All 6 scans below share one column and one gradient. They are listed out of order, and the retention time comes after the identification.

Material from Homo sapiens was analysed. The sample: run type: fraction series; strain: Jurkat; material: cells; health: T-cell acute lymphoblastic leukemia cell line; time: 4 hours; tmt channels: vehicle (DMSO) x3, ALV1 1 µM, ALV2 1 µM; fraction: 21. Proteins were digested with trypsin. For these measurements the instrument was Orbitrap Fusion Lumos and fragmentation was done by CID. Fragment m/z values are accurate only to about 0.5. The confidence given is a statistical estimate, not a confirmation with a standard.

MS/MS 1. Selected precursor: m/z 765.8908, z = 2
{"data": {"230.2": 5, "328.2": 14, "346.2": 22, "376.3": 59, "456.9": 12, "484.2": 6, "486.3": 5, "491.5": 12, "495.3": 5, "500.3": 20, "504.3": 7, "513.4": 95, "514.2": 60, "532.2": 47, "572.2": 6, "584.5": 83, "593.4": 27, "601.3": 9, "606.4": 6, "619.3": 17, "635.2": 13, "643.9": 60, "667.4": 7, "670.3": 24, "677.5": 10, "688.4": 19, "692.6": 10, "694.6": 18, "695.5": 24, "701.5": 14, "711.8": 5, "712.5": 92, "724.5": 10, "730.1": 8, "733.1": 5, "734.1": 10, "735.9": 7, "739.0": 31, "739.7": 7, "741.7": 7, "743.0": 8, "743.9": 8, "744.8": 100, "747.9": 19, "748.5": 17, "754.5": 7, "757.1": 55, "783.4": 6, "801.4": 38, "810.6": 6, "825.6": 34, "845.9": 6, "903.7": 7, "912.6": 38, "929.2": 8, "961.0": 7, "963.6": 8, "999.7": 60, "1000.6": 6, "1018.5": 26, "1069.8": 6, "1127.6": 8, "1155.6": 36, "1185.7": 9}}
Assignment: [Acetyl]-SDTWSSIQAHK[TMT6plex], confident, 99%
Explained peaks: 328.2 b(3)-H2O | 346.2 b(3) | 376.3 y(1) | 456.9 y(6) 2+ | 491.5 y(7)-H2O 2+ | 495.3 y(2)-H2O | 500.3 y(7) 2+ | 504.3 a(4) | 513.4 y(2) | 532.2 b(4) | 584.5 y(3) | 593.4 y(8) 2+ | 601.3 b(5)-H2O | 619.3 b(5) | 635.2 y(9)-H2O 2+ | 643.9 y(9) 2+ | 688.4 b(6)-H2O | 692.6 y(10)-H2O 2+ | 694.6 y(4)-H2O | 695.5 y(4)-NH3 | 701.5 y(10) 2+ | 712.5 y(4) | 757.1 parent-H2O 2+ | 801.4 b(7)-H2O | 825.6 y(5) | 912.6 y(6) | 999.7 y(7) | 1018.5 b(9) | 1127.6 a(10) | 1155.6 b(10) | 1185.7 y(8)
RT (min): 67.1

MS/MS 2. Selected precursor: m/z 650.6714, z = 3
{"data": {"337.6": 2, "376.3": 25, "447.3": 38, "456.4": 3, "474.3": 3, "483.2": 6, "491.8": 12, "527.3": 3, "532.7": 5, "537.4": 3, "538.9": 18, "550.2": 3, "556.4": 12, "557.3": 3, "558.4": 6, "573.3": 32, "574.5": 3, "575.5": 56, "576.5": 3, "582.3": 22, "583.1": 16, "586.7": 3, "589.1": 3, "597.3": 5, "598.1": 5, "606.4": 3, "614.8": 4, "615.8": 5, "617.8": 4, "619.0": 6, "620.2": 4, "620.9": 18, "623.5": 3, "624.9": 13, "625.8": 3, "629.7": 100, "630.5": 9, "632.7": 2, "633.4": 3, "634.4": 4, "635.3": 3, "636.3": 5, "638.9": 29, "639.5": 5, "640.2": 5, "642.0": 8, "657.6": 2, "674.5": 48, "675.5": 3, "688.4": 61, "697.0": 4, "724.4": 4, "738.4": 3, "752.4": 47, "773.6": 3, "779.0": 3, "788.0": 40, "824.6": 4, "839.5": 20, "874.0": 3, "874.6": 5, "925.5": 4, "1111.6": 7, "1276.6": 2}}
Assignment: [TMT6plex]-C[Carbamidomethyl]HLC[Carbamidomethyl]M[Oxidation]ESIVQAK[TMT6plex], confident, 99%
Explained peaks: 376.3 y(1) | 447.3 y(2) | 474.3 b(5) 2+ | 527.3 b(2) | 538.9 b(6) 2+ | 558.4 y(3)-NH3 | 573.3 b(7)-H2O 2+ | 575.5 y(3) | 576.5 y(3) M+1 | 582.3 b(7) 2+ | 638.9 b(8) 2+ | 674.5 y(4) | 675.5 y(4) M+1 | 688.4 b(9) 2+ | 752.4 b(10) 2+ | 788.0 b(11) 2+ | 874.6 y(6) | 1276.6 b(8)
RT (min): 53.3

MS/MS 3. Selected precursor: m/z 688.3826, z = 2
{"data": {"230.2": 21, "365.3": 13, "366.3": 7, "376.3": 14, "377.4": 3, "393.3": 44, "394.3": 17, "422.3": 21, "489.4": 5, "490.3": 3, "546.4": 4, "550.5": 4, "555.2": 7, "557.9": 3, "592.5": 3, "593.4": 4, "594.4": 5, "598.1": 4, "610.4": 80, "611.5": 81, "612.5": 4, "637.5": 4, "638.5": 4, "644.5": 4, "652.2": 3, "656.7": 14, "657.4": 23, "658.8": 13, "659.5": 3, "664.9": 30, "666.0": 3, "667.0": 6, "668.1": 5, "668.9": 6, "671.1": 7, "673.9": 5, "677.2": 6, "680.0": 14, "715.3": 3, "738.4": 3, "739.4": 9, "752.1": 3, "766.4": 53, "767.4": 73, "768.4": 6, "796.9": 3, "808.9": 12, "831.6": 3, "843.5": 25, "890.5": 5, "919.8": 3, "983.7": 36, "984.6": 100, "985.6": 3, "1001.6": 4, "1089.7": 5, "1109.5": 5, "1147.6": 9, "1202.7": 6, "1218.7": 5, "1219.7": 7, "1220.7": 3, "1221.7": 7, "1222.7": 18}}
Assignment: [TMT6plex]-YPFEPPQIR, fairly confident, 90%
Explained peaks: 365.3 a(1) | 393.3 b(1) | 490.3 b(2) | 593.4 y(5)-NH3 | 610.4 y(5) | 637.5 b(3) | 738.4 a(4) | 739.4 y(6) | 766.4 b(4) | 983.7 y(8)
RT (min): 119.7

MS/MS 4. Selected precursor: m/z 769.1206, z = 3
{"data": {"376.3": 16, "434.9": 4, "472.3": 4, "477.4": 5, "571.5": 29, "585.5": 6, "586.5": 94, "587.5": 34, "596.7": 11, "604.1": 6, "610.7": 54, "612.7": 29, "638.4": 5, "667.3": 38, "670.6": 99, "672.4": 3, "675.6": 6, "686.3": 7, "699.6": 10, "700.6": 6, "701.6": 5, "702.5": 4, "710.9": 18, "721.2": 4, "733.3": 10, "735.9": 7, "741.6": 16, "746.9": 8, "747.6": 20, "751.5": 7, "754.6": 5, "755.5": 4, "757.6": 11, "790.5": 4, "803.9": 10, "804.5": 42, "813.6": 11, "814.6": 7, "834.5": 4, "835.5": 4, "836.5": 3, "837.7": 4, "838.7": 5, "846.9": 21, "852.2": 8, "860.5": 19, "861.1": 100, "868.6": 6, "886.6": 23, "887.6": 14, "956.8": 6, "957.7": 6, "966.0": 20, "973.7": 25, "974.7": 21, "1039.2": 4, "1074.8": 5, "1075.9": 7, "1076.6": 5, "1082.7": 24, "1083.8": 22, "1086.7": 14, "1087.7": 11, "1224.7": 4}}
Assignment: [TMT6plex]-NQLSTLPVHLC[Carbamidomethyl]NLPLK[TMT6plex], confident, 99%
Explained peaks: 376.3 y(1) | 472.3 b(2) | 585.5 b(3) | 586.5 y(3) | 587.5 y(3) M+1 | 610.7 b(9) 2+ | 612.7 y(8) 2+ | 667.3 b(10) 2+ | 672.4 b(4) | 699.6 y(4) | 700.6 y(4) M+1 | 710.9 y(10) 2+ | 746.9 b(11) 2+ | 803.9 b(12) 2+ | 813.6 y(5) | 814.6 y(5) M+1 | 860.5 b(13) 2+ | 868.6 b(6)-H2O | 886.6 b(6) | 887.6 b(6) M+1 | 966.0 b(15) 2+ | 973.7 y(6) | 1082.7 b(8) | 1086.7 y(7) | 1087.7 y(7) M+1
RT (min): 170.3

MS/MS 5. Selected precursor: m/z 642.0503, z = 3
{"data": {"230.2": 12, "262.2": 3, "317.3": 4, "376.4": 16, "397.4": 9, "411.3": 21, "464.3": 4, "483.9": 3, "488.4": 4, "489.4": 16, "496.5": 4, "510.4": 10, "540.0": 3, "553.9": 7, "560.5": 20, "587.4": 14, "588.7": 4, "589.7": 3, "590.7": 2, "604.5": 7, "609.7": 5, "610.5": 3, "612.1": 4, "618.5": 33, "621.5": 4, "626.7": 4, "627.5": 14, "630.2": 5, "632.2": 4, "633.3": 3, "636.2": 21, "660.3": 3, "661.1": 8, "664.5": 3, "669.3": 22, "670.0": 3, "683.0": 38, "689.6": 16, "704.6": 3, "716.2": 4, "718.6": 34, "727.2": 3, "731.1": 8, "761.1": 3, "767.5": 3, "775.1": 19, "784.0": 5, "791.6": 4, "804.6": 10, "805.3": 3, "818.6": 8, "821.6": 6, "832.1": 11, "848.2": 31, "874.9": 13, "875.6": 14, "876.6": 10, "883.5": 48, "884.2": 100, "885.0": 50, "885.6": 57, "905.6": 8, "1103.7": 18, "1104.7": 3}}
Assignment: [TMT6plex]-SFK[TMT6plex]PTSEEALK[TMT6plex], confident, 99%
Explained peaks: 317.3 b(1) | 376.4 y(1) | 411.3 b(3) 2+ | 464.3 b(2) | 489.4 y(2) | 510.4 b(5) 2+ | 553.9 b(6) 2+ | 560.5 y(3) | 618.5 b(7) 2+ | 636.2 parent-H2O 3+ | 683.0 b(8) 2+ | 689.6 y(4) | 718.6 b(9) 2+ | 731.1 y(9) 2+ | 775.1 b(10) 2+ | 804.6 y(10) 2+ or b(3)-NH3 | 818.6 y(5) | 821.6 b(3) | 905.6 y(6) | 1103.7 y(8) | 1104.7 y(8) M+1
RT (min): 72.8

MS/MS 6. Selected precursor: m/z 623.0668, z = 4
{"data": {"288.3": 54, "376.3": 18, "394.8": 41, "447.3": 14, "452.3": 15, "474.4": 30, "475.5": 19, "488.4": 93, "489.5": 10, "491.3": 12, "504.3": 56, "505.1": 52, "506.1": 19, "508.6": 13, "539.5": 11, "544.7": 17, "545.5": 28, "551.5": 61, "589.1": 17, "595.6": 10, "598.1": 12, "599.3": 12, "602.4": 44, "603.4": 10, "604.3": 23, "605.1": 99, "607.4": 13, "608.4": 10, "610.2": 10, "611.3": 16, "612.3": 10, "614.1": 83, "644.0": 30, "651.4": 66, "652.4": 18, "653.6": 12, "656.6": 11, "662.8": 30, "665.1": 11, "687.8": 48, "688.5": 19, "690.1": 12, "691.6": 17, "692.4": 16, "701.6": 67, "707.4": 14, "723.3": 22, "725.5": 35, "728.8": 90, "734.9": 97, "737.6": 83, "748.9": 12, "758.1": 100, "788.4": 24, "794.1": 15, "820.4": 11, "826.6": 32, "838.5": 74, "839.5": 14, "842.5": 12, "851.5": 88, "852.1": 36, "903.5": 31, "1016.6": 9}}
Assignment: [TMT6plex]-TC[Carbamidomethyl]FSLHLDGNVLDHFSELR, confident, 99%
Explained peaks: 288.3 y(2) | 394.8 y(6) 2+ | 452.3 y(7) 2+ | 488.4 b(6) 2+ | 491.3 b(2) | 504.3 y(4) | 551.5 y(14) 3+ | 602.4 b(8) 2+ | 644.0 y(11) 2+ | 651.4 y(5) | 652.4 y(5) M+1 | 687.8 b(10) 2+ | 701.6 y(12) 2+ | 707.4 b(4)-H2O | 725.5 b(4) | 734.9 b(17) 3+ | 737.6 b(11) 2+ | 758.1 y(13) 2+ | 788.4 y(6) | 794.1 b(12) 2+ | 826.6 y(14) 2+ | 838.5 b(5) | 839.5 b(5) M+1 | 842.5 b(13)-H2O 2+ | 851.5 b(13) 2+ | 903.5 y(7) | 1016.6 y(8)
RT (min): 176.3